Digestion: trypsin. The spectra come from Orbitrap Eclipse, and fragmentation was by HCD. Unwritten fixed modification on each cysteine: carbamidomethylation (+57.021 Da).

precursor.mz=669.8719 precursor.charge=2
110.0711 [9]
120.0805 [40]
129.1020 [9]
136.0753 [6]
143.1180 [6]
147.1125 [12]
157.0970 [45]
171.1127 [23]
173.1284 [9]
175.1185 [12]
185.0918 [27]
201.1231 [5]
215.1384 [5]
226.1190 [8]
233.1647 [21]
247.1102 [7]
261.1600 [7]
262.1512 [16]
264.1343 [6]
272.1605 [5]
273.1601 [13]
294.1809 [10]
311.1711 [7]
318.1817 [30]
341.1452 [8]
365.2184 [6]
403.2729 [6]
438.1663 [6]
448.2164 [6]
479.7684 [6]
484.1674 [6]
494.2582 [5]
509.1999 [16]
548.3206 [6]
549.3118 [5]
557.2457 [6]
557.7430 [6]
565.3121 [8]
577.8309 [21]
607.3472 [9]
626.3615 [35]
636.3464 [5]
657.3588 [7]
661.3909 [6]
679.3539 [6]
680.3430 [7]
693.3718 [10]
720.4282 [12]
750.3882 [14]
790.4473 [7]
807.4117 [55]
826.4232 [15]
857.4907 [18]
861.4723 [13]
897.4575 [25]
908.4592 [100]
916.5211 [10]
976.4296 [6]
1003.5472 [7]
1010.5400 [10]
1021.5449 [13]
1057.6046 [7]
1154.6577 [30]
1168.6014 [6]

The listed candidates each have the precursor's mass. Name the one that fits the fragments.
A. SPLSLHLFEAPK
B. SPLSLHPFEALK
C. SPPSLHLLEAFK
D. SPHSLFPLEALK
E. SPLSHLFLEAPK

The answer is C, SPPSLHLLEAFK.

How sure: very likely, 90%
Explained peaks:
m/z 110.0711: imm. H
m/z 120.0805: imm. F
m/z 129.1020: y1-18
m/z 147.1125: y1
m/z 157.0970: a2
m/z 185.0918: b2
m/z 264.1343: b3-18
m/z 294.1809: y2
m/z 365.2184: y3
m/z 494.2582: y4
m/z 548.3206: int. PSLHL
m/z 577.8309: y10^2
m/z 607.3472: y5
m/z 626.3615: y11^2
m/z 720.4282: y6
m/z 857.4907: y7
m/z 1057.6046: y9
m/z 1154.6577: y10
Probable co-eluting peptide: LGASLAFNNIYR (2+), giving b2 171.1127, y1 175.1185, y4 565.3121, y5 679.3539, y6 826.4232, y7 897.4575, y8 1010.5400